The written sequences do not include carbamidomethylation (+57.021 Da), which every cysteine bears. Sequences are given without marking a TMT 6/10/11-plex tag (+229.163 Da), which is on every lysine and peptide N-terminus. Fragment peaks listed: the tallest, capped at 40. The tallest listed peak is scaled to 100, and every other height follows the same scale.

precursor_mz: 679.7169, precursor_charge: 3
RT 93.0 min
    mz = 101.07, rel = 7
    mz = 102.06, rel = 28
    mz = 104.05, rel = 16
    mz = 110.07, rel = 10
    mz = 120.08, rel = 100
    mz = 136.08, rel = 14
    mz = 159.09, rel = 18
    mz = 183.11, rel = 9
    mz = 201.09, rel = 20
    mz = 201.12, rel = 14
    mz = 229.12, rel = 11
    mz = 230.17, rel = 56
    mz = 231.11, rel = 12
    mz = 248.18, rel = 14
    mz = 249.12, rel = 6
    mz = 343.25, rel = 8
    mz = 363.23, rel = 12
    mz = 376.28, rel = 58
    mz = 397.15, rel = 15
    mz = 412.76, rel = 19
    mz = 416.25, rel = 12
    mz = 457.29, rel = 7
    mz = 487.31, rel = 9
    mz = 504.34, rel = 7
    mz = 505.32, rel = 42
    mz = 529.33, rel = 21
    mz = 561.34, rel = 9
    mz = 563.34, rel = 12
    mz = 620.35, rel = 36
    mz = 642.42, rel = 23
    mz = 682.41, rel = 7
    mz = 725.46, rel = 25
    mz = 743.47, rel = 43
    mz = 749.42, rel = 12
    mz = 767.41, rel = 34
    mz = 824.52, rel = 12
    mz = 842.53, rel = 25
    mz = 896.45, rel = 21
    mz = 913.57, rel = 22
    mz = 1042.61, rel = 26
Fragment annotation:
ion	m/z
y1 +K	376.28
y2 +E	505.32
y3 +D	620.35
y4 +F	767.41
y5 +E	896.45
b1 +W	416.25
b2 +L	529.33
b3 +L	642.42
b4 +T	743.47
b5 +V	842.53
b6 +A	913.57
b7 +E	1042.61
y2-H2O	487.31
b4-H2O	725.46
b5-H2O	824.52
internal-TV-H2O	183.11
internal-AE	201.09
internal-TV	201.12
internal-EV	229.12
immonium E	102.06
immonium F	120.08
immonium W	159.09
tag ion	230.17
Hits:
  WLLTVAEVEFDEK (secure)
Mass error: +2.6 ppm
Share of listed intensity explained: 78%
Bonds covered: 12 of 12
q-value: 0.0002
Taxon: Oreochromis niloticus
Observed mass: 2036.129 Da
Order taken from the database: none

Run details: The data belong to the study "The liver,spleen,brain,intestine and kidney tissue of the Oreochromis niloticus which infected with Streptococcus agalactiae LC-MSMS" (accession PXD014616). Sample from Oreochromis niloticus niloticus. Experimental condition: fraction: 10. The enzyme used for digestion was trypsin. Instrument: Q Exactive (fragmentation by HCD).